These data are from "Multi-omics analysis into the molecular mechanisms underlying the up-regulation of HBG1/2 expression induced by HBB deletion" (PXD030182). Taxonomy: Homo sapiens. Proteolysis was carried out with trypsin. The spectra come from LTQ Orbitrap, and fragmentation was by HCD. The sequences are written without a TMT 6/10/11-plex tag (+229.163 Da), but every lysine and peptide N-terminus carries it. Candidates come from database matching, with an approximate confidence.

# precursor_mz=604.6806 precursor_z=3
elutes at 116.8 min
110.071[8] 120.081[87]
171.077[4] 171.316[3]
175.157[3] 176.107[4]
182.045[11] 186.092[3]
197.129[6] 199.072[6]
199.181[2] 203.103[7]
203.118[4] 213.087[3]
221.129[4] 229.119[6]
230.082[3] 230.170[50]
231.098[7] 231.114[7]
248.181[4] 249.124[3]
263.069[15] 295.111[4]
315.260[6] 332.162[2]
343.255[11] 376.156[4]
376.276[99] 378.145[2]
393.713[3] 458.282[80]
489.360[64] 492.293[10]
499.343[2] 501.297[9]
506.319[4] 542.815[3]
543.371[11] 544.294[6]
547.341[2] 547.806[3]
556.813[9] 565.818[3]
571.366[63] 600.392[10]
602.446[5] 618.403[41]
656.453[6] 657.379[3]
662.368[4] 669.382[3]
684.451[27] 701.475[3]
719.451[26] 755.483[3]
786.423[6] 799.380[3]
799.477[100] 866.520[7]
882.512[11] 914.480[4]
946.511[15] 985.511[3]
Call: LDILDM[+15.9949]FTEIK [99%]
Molecular formula: C77[13C]8H140N14[15N]2O24S
Explained intensity: 83%
Bond coverage: 10 of 10
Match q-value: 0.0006
From protein: Adenylosuccinate synthetase isozyme 2 (ADSS2, P30520)
Location: 363-373
Taxon: Homo sapiens
Neutral mass: 1811.020 Da
Order taken from the database: none
What each peak is:
- 120.081: Imm-F
- 203.103: TE-CO internal
- 213.087: TE-H2O internal
- 221.129: FT-CO internal
- 229.119: DI internal
- 230.170: whole tag
- 231.098: TE internal
- 231.114: FT-H2O internal
- 249.124: FT internal
- 263.069: DM[+15.9949] internal
- 295.111: M[+15.9949]F internal
- 315.260: a1+
- 343.255: b1+
- 376.156: LDM[+15.9949] internal
- 376.276: y1+
- 458.282: b2+
- 489.360: y2+
- 543.371: a3+
- 571.366: b3+
- 600.392: y3-H2O+
- 618.403: y3+
- 656.453: a4+
- 684.451: b4+
- 719.451: y4+
- 799.477: b5+
- 866.520: y5+
- 882.512: b6-CH4SO+
- 946.511: b6+